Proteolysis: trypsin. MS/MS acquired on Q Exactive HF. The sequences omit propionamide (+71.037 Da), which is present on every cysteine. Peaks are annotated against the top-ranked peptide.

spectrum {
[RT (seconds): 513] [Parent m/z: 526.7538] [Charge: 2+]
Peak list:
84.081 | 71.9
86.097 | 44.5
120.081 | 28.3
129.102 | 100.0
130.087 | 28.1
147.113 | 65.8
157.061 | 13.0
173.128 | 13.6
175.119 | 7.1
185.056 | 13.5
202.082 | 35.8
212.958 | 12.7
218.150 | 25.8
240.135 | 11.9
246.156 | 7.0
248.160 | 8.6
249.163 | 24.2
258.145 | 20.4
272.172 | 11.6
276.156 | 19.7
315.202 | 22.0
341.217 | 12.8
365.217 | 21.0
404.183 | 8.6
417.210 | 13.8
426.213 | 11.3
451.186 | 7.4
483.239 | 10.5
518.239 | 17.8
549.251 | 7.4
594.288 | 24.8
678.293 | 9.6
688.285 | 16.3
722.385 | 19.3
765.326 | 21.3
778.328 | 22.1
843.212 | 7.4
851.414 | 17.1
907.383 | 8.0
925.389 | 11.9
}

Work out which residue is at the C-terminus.
K = lysine.

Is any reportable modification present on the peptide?
No modification to report.

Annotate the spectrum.
147.11 (y1), 218.15 (y2), 365.22 (y3), 594.29 (y5), 722.39 (y6), 851.41 (y7), 426.21 (y7++), 483.24 (y8++), 202.08 (b2), 688.29 (b6), 129.10 (y1-H2O), 130.09 (y1-NH3), 417.21 (y7-H2O++), 185.06 (b2-NH3), 518.24 (prec-NH3++), 240.14 (EK-H2O internal), 258.15 (EK internal), 84.08 (Imm-K-NH3), 120.08 (Imm-F)

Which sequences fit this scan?
SNEKNDFAK
Conf.: very high